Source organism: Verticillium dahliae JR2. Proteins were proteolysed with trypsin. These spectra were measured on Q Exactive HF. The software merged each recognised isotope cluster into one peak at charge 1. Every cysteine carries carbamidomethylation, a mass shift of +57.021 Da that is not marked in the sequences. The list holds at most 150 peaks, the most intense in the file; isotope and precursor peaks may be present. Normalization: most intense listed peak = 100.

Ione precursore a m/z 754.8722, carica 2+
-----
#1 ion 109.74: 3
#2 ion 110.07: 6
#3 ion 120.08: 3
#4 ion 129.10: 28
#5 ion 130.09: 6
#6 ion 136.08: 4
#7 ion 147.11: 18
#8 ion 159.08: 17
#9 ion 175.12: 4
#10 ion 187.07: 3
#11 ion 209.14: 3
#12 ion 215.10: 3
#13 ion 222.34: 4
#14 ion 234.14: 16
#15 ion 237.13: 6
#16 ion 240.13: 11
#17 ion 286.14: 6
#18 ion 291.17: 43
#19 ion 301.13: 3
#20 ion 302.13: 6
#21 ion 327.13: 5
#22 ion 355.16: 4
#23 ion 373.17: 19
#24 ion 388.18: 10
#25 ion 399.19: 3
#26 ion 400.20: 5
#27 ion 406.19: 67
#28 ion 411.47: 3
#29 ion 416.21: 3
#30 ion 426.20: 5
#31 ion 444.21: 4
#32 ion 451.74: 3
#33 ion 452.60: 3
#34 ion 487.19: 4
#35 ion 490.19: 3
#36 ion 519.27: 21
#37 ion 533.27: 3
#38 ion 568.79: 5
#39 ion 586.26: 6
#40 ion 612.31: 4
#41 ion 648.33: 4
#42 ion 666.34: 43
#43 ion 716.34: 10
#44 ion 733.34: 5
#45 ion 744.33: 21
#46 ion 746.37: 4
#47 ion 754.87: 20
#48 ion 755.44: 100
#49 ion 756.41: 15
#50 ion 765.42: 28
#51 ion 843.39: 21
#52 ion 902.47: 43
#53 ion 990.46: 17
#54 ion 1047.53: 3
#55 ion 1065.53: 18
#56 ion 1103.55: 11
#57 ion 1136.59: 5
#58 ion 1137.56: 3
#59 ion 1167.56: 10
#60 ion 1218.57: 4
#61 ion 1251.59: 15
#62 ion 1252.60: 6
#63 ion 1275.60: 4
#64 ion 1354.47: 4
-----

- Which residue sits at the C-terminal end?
  Lysine, symbol K.

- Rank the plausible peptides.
  ASVDAYHVFIN[Deamidated]GSK
Estimated confidence: 0.99
Could also be: n/a

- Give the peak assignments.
  110.07 [imm H] | 120.08 [imm F] | 129.10 [y1-H2O] | 130.09 [y1-NH3] | 136.08 [imm Y] | 147.11 [y1] | 159.08 [b2] | 187.07 [int DA] | 209.14 [int HV-CO] | 215.10 [int VD] | 234.14 [y2] | 237.13 [int HV] | 240.13 [b3-H2O] | 286.14 [int VDA] | 291.17 [y3] | 301.13 [int YH] | 302.13 [int SVD] | 355.16 [b4-H2O] | 373.17 [b4] | 388.18 [y4-H2O] | 400.20 [int YHV] | 406.19 [y4] | 416.21 [a5] | 426.20 [b5-H2O] | 444.21 [b5] | 451.74 [y8²⁺] | 487.19 [int DAYH] | 519.27 [y5] | 533.27 [y9²⁺] | 568.79 [y10²⁺] | 648.33 [y6-H2O] | 666.34 [y6] | 716.34 [a7] | 744.33 [b7] | 746.37 [p-NH3²⁺] | 754.87 [p²⁺] | 765.42 [y7] | 843.39 [b8] | 902.47 [y8] | 990.46 [b9] | 1047.53 [y9-H2O] | 1065.53 [y9] | 1103.55 [b10] | 1136.59 [y10] | 1218.57 [b11] | 1251.59 [y11] | 1275.60 [b12]

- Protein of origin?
  Biotin carboxylase (BJF96_g3229, A0AA44WMY0), residues 636 to 649 (other genes whose proteins hold it: 1).

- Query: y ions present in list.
  y1, y2, y3, y4, y5, y6, y7, y8, y9, y10 and y11.

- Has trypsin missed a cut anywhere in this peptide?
  None present.

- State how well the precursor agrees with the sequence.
  Against the calculated m/z of 754.8726, the error is -0.6 ppm.